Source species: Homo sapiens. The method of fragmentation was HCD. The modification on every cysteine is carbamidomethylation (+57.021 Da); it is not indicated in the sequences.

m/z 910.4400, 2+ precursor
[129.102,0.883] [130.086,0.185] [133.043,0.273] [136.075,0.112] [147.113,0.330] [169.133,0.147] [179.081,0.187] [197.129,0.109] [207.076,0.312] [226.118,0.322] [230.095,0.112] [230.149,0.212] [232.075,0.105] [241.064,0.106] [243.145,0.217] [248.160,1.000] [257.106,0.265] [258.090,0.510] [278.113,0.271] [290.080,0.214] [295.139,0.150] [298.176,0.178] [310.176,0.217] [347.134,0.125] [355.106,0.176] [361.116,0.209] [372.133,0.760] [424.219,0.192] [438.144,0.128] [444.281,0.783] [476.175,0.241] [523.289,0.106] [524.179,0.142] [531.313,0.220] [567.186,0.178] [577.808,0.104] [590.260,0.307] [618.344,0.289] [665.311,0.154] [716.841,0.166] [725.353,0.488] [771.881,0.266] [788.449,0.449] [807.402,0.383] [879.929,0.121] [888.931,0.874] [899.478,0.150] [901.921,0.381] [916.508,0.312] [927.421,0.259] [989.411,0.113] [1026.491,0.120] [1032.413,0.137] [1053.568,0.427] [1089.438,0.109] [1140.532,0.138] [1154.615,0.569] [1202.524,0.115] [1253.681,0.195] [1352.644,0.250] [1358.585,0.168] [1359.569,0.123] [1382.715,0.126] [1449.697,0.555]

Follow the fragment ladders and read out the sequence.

Precursor at m/z 910.4400 and 2+, hence neutral mass 1818.865 Da.

For the y series, read from the C-terminus and start from water plus a proton (19.018):
y1 147.113: +128.095 = K
y2 248.160: +101.047 = T
y4 444.281: +196.121 = possibly P + V
y5 531.313: +87.032 = S
y6 618.344: +87.031 = S
y8 788.449: +170.105 = possibly A + V, or G + L/I
y9 916.508: +128.059 = Q
y10 1053.568: +137.060 = H
y11 1154.615: +101.047 = T
y12 1253.681: +99.066 = V
y13 1382.715: +129.034 = E
Delta mass, final y ion to intact peptide (MH+): 437.16 = residues left unassigned

b ions read from the N-terminal end; the starting point is a proton (1.007):
b1 207.076: +206.069 = Y with the terminal +43.01
b2 278.113: +71.037 = A
b3 438.144: +160.031 = C(+57.02)
b4 567.186: +129.042 = E
b 1032.413: +465.227 = residues left unassigned
b 1089.438: +57.025 = G
b 1202.524: +113.086 = L/I

What the steps support is (+43.01)-YACEVTHQGLSS<196.121>TK; they leave the rest open. L stands for leucine or isoleucine, which have the same mass.

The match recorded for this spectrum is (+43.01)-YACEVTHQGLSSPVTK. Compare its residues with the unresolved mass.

PV accounts for the 196.121 gap (calc. 196.121).
The whole peptide comes to 1818.857 Da, against 1818.865 measured.

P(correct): 99%
Peak labels:
248.160 → y2
129.102 → y1-H2O
444.281 → y4
1154.615 → y11
788.449 → y8
1053.568 → y10
807.402 → y15^2+
901.921 → precursor-NH3^2+
147.113 → y1
207.076 → b1
916.508 → y9
618.344 → y6
133.043 → Imm-C(cam)
278.113 → b2
771.881 → y14^2+
531.313 → y5
290.080 → internal-CE
230.149 → y2-H2O
361.116 → internal-ACE
1253.681 → y12
179.081 → a1
130.086 → y1-NH3
298.176 → internal-PVT
567.186 → b4
1358.585 → b12-H2O
899.478 → y9-NH3
169.133 → internal-PV-CO
1032.413 → b8
438.144 → b3
1382.715 → y13
1359.569 → b12-NH3
1202.524 → b10
136.075 → Imm-Y
1089.438 → b9
197.129 → internal-PV
232.075 → internal-AC
577.808 → y11^2+